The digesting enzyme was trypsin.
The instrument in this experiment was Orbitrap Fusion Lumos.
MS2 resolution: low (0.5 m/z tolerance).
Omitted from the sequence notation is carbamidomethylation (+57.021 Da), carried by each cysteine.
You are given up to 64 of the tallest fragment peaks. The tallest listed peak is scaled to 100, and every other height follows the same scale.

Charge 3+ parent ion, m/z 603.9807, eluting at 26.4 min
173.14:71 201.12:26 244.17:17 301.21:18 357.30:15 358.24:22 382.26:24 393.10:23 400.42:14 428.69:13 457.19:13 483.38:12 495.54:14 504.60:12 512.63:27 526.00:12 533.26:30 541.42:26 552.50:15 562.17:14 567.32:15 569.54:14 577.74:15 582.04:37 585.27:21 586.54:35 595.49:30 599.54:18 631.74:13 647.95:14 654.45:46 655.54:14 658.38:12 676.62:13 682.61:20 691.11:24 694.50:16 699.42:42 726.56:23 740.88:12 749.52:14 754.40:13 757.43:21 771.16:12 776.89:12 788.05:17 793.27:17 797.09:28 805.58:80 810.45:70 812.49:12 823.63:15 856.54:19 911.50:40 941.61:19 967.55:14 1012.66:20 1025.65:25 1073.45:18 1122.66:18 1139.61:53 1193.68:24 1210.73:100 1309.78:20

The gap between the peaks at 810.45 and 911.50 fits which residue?
Here the gap is 101.05, a match for threonine (T) with its residue mass of 101.05.

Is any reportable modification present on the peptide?
No modification to report.

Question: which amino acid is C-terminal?
Lysine (K).

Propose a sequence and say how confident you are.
{"TVGTAAVANNTGVLCHPK": "99%"}

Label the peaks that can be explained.
244.17	y2+
541.42	y4+
654.45	y5+
810.45	y7+
911.50	y8+
1025.65	y9+
1139.61	y10+
1210.73	y11+
1309.78	y12+
691.11	y13++
726.56	y14++
776.89	y15++
805.58	y16++
201.12	b2+
483.38	b6-H2O+
823.63	b17-H2O++
173.14	a2+

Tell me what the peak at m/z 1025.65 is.
That peak, m/z 1025.65, is y9+: the last 9 residues (NTGVLCHPK), charge 1+.

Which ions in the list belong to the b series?
b2.